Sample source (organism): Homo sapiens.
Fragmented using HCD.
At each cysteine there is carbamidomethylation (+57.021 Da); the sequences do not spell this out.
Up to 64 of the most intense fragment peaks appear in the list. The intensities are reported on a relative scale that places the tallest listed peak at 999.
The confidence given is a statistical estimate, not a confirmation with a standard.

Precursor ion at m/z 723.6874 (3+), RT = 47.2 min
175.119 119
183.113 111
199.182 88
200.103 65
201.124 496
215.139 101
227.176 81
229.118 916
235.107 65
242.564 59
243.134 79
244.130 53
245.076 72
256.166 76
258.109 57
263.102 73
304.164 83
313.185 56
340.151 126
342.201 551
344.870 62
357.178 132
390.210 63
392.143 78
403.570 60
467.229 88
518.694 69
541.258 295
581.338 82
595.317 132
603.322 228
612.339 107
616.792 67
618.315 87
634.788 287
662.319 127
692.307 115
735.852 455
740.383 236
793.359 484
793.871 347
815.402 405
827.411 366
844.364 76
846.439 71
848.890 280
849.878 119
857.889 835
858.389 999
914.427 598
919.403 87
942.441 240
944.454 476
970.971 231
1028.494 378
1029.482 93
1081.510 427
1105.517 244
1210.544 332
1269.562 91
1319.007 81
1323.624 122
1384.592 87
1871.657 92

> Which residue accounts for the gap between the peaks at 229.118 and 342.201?
A gap of 113.083 fits leucine or isoleucine (L/I), residue mass 113.084.

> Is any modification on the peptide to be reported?
The answer is no.

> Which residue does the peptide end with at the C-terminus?
R, arginine.

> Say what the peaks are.
y(1) 175.119 | internal-LL-CO 199.182 | a(2) 201.124 | internal-LE-CO 215.139 | internal-LL 227.176 | b(2) 229.118 | internal-DF-CO 235.107 | internal-LE 243.134 | internal-ED 245.076 | internal-DF 263.102 | y(2) 304.164 | b(3) 342.201 | internal-EDF 392.143 | y(3) 467.229 | y(8)(2+) 541.258 | y(4) 595.317 | y(10)(2+) 662.319 | y(11)(2+) 735.852 | y(5)-H2O 740.383 | y(12)(2+) 793.359 | y(6) 815.402 | y(13)-H2O(2+) 848.890 | y(13)(2+) 857.889 | y(13)(2+) M+1 858.389 | y(14)(2+) 914.427 | y(7) 944.454 | y(15)(2+) 970.971 | y(16)(2+) 1028.494 | y(8) 1081.510 | y(9) 1210.544 | y(10) 1323.624

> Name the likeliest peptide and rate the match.
LDLLEDFLEHEGYKYER (0.99)

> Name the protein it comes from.
Chromodomain-helicase-DNA-binding protein 4 (CHD4, Q14839), residues 1079 to 1095.